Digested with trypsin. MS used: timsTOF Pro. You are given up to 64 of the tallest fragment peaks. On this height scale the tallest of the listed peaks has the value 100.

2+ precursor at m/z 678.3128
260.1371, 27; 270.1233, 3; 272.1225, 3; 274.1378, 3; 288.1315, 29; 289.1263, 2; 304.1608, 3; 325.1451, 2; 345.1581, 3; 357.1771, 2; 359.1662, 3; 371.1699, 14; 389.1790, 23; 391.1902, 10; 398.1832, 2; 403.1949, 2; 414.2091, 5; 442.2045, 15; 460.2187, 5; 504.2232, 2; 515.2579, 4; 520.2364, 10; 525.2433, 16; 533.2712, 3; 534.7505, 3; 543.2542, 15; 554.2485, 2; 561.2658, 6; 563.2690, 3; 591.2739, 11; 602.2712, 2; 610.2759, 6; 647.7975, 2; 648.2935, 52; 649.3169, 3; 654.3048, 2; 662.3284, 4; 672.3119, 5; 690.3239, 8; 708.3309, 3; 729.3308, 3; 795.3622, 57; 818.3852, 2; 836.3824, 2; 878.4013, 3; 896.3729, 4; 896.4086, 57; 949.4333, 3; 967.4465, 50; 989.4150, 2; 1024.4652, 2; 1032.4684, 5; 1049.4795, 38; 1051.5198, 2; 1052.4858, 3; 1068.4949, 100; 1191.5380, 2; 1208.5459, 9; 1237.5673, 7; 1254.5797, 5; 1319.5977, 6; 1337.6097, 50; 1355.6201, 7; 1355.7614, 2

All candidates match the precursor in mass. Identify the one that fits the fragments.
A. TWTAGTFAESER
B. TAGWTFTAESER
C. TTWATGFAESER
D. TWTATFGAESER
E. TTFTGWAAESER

D; TWTATFGAESER. b and y ion matches: 14 for A, 7 for B, 14 for C, 18 for D and 7 for E.

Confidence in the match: confident, 99%
Identified fragments: 1068.49 = y10 | 896.41 = y8 | 795.36 = y7 | 648.29 = y6 | 967.45 = y9 | 288.13 = b2 | 260.14 = a2 | 389.18 = b3 | 442.20 = b4-18 | 543.25 = b5-18 | 371.17 = b3-18 | 591.27 = y5 | 520.24 = y4 | 391.19 = y3 | 690.32 = b6-18 | 1355.62 = precursor | 561.27 = b5 | 460.22 = b4 | 1254.58 = y11 | 304.16 = y2 | 533.27 = a5 | 534.75 = y10^2 | 878.40 = y8-18 | 949.43 = y9-18 | 270.12 = b2-18 | 274.14 = int TAT | 708.33 = b6 | 398.18 = y7^2 | 818.39 = b8-18 | 836.38 = b8